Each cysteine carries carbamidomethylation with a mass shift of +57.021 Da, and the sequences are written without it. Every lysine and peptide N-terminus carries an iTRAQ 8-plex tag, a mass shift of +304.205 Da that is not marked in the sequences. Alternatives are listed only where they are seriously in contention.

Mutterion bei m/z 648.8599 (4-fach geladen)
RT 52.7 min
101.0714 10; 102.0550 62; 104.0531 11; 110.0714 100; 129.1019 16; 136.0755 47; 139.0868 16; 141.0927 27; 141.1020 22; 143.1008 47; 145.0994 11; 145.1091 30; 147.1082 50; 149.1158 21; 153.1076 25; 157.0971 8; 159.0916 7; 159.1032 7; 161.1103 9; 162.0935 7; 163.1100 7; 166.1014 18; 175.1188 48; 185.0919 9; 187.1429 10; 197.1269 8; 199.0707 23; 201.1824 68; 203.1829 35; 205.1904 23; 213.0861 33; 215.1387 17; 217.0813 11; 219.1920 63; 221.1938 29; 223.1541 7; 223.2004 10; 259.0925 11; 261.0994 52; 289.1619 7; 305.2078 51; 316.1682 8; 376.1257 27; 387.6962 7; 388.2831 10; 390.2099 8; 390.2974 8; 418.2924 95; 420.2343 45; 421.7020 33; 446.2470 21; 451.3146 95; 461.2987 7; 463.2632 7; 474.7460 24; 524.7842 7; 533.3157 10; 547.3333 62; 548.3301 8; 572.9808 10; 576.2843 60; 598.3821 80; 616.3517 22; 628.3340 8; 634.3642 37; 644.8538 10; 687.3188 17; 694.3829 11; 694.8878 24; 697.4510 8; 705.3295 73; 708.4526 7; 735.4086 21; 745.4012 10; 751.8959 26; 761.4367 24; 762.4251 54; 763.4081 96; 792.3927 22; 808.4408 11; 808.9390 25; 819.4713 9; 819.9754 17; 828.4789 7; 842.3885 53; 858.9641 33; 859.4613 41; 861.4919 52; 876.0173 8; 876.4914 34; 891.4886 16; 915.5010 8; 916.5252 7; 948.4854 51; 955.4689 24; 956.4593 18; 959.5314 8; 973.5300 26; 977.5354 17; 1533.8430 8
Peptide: LESELTLDKLHEWTNR
Reliability: almost certain
Close rivals: n/a
Modified residues: only the fixed ones
Formula: C101[13C]14H186N30[15N]2O35
Backbone bonds with an ion: 15 of 15
Source protein: Leukocyte elastase inhibitor (serpinB1, A0A4D6D1K8)
Location: 246-261
Taxon: Ctenopharyngodon idella
Neutral mass: 2591.410 Da
Stretches of unproven order: none
Labelled peaks: immonium E 102.0550; immonium H 110.0714; immonium W 159.0916; y1 175.1188; y2 289.1619; tag ion 305.2078; y3 390.2099; a1 390.2974; b1 418.2924; y6++ 421.7020; y8+++ 463.2632; b2 547.3333; y11+++ 572.9808; y4 576.2843; b3-H2O 616.3517; b3 634.3642; y5-H2O 687.3188; y8++ 694.3829; y5 705.3295; a4 735.4086; b4-H2O 745.4012; y9++ 751.8959; b4 763.4081; y10++ 808.4408; b9++ 819.4713; b9++ iso1 819.9754; y6 842.3885; y11++ 858.9641; y11++ iso1 859.4613; b10++ 876.0173; b5 876.4914; y12++ 915.5010; y7 955.4689; b6-H2O 959.5314; b6 977.5354

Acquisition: Protease: trypsin. Instrument | Q Exactive.